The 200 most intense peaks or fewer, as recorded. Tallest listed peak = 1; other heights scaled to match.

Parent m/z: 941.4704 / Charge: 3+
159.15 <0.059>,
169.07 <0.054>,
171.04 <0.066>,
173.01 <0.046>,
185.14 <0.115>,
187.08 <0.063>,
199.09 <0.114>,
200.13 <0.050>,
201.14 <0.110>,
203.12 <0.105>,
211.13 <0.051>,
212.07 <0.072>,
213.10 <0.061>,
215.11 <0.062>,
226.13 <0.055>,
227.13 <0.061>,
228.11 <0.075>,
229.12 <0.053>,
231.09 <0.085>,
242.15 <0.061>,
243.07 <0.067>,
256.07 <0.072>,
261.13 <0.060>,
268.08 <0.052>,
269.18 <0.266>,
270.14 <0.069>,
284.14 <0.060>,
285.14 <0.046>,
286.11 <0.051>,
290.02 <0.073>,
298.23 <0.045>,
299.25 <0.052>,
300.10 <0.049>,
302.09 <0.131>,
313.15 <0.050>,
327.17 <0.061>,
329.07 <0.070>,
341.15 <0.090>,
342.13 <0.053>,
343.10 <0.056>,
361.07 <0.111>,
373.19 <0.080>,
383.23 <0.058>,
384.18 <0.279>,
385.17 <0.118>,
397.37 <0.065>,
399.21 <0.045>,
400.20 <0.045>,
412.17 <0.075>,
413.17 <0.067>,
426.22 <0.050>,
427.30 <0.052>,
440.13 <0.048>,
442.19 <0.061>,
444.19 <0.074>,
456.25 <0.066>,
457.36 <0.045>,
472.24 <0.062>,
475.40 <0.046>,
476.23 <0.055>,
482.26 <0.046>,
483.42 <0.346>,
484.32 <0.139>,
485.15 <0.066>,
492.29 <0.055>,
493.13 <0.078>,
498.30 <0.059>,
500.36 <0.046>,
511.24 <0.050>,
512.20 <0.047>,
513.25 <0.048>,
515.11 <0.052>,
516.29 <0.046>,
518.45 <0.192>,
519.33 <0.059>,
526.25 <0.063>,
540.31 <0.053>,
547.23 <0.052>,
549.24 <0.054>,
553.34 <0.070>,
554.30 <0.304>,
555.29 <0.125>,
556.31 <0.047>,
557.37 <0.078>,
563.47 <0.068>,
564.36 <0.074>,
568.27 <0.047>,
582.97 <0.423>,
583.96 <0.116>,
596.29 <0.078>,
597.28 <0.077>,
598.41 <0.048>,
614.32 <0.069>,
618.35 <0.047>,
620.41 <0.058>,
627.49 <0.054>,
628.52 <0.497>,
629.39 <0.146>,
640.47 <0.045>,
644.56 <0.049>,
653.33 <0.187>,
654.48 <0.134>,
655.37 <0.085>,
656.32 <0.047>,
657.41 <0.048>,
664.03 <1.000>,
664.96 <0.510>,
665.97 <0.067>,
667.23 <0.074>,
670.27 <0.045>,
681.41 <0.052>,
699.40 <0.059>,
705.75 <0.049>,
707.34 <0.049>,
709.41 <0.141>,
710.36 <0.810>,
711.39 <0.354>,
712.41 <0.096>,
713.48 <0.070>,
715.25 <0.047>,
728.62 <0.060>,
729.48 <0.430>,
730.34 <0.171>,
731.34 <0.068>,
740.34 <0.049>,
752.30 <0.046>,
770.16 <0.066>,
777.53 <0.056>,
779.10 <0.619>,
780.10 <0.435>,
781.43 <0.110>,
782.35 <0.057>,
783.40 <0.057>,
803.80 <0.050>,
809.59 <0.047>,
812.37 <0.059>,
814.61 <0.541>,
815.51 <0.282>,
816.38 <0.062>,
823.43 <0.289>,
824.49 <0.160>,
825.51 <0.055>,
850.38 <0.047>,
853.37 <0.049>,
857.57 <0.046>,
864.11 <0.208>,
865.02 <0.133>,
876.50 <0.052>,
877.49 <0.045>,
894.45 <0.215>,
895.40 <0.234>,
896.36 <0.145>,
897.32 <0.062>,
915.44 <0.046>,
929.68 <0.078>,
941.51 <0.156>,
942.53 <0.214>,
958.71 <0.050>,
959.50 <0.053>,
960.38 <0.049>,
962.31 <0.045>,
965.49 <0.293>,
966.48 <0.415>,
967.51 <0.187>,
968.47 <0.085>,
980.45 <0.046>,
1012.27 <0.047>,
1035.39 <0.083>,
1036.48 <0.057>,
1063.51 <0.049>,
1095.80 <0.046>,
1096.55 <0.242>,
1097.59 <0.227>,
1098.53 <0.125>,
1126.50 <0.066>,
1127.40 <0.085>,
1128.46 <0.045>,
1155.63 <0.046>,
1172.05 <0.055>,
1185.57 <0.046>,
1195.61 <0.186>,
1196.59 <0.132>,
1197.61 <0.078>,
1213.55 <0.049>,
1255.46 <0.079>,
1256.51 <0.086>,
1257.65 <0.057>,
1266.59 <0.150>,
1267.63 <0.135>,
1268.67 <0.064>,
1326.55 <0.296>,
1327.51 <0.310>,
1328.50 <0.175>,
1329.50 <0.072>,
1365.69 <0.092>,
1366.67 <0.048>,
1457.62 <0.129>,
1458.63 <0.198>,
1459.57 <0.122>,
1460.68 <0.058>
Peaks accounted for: y2 (212.07) | y3 (269.18) | y4 (384.18) | y6 (554.30) | y7 (653.33) | y8 (710.36) | y9 (823.43) | y10 (894.45) | y11 (965.49) | y12 (1096.55) | y13 (1195.61) | y14 (1266.59) | y15 (1365.69) | b2 (211.13) | b3 (268.08) | b7 (596.29) | b8 (709.41) | b10 (895.40) | b11 (966.48) | b12 (1126.50) | b13 (1255.46) | b14 (1326.55) | b15 (1457.62) | b15++ (729.48) | b16++ (779.10) | b17++ (814.61) | b18++ (864.11) | y10-H2O (876.50) | y11++ or y5 (483.42) | y6 iso1 (555.29) | y8 iso1 (711.39) | y9 iso1 (824.49) | b10 iso1 (896.36) | b11 iso1 (967.51) | y13 iso1 (1196.59) | y14 iso1 (1267.63) | b14 iso1 (1327.51) | y15 iso1 (1366.67)
Best candidate: LPGEGAALADAC(+57.02)EAMVAVMAALGVAVDGGK(+8.01)
Probability: 98%
Could also be: none in contention
Calculated monoisotopic mass: 2821.3904 Da
Mass error: -0.4 ppm

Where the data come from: Species of origin: Homo sapiens. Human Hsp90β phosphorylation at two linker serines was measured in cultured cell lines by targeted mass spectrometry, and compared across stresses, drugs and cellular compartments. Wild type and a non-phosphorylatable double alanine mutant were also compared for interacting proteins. Recorded on Orbitrap Fusion. The fragment scans are low resolution (about ±0.5 m/z).